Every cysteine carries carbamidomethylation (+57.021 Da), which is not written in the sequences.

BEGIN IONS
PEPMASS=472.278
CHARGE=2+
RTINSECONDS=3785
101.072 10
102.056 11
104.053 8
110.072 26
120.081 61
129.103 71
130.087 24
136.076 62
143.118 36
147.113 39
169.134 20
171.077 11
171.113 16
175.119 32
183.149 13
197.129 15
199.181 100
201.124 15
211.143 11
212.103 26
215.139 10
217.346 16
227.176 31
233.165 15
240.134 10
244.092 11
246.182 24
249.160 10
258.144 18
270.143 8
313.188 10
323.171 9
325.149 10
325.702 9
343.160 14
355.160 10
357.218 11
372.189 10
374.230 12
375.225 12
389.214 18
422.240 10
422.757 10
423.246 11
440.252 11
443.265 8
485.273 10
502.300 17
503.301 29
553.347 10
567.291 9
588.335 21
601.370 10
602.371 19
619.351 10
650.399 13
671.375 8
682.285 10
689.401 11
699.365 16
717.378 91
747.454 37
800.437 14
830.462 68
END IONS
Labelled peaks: y1 +K 147.113; y2 +V 246.182; y3 +E 375.225; y5 +NV 588.335; y6 +E 717.378; y7 +L 830.462; b2 +IL 227.176; y1-H2O 129.103; y1-NH3 130.087; y3-H2O 357.218; y6-H2O 699.365; a2 199.181; int. ENV-H2O 325.149; int. ENV 343.160; immonium E 102.056
Possible sequences:
* ILENVEVK, 0.99
Molecular formula: C42H74N10O14
Species: Homo sapiens

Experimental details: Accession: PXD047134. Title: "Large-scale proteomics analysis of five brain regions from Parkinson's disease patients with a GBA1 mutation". Sample from Homo sapiens. Non-targeted proteomics of post-mortem brain tissue from Parkinson's disease patients with a GBA1 mutation, idiopathic Parkinson's disease patients and matched controls. The study asks how protein levels and pathways differ between these groups across five brain regions. Recorded for this sample: material: brain tissue; clinical group: idiopathic Parkinson's disease. Digestion of the proteins employed trypsin. Fragmentation by HCD; spectra measured on Q Exactive HF.